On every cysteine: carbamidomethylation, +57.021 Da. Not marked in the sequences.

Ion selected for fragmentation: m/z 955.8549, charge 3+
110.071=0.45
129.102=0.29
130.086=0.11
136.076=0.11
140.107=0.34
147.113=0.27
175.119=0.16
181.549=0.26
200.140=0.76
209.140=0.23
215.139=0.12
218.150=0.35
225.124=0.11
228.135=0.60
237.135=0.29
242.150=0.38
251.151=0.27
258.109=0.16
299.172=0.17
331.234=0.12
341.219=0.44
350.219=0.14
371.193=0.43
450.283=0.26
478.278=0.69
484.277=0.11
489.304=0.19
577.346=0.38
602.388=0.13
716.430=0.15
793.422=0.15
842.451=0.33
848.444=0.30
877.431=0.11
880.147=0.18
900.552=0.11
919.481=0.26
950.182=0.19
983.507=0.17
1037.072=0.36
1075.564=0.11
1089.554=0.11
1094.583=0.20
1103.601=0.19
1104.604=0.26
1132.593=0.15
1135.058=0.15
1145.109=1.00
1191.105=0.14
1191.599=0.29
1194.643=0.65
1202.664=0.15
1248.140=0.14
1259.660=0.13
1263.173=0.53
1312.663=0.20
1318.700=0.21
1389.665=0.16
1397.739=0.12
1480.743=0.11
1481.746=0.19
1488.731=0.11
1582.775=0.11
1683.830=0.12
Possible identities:
#1 NLLHVTDTGVGMTREELVK[Propionyl]NLGTIAK (0.90)
PTMs: propionylation on K19
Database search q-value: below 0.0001
From protein: Endoplasmin (HSP90B1, P14625)
Protein positions: 143-168
Taxon: Homo sapiens
Fragment annotation: 147.11 is y1; 218.15 is y2; 331.23 is y3; 489.30 is y5; 602.39 is y6; 716.43 is y7; 900.55 is y8; 1037.07 is y19(2+); 1094.58 is y20(2+); 1145.11 is y21(2+); 1194.64 is y22(2+); 1263.17 is y23(2+); 842.45 is y23(3+); 880.15 is y24(3+); 228.14 is b2; 341.22 is b3; 478.28 is b4; 577.35 is b5; 793.42 is b7; 877.43 is b16(2+); 983.51 is b18(2+); 1075.56 is b19(2+); 1132.59 is b20(2+); 129.10 is y1-H2O; 130.09 is y1-NH3; 1259.66 is b23-NH3(2+); 200.14 is a2; 450.28 is a4; 950.18 is precursor-NH3(3+); 209.14 is int(HV-CO); 215.14 is int(TI); 237.14 is int(HV); 251.15 is int(LH); 299.17 is int(K[Propionyl]N); 350.22 is int(LHV); 110.07 is Imm-H

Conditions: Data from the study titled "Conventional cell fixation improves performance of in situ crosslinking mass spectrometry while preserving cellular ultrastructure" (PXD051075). Organisms in this study: Escherichia coli and Homo sapiens. Conditions of this sample: strain: A549; material: cells; treatment: no fixation; dose: 1 mM labeling reagent; time: 30 min labeling; medium: Ham's F-12K with 10% FBS. Protein digestion was performed with trypsin. Mass spectrometer Orbitrap Eclipse, fragmentation HCD.